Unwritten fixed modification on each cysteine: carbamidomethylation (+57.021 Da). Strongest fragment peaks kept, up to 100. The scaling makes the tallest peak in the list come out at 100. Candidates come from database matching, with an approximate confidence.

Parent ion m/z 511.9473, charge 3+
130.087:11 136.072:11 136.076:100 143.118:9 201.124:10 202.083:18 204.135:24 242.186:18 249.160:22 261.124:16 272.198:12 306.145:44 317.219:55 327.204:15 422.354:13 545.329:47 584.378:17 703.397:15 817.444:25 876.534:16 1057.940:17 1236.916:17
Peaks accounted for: no assignments
Top hit: no peptide assigned

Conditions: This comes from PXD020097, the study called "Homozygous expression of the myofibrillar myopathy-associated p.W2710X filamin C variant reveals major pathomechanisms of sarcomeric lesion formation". Source organism: Mus musculus. Sample conditions: material: soleus muscle fiber sarcoplasm, laser-microdissected; extract: tryptic digest. The digest was prepared with trypsin. Instrument | Q Exactive.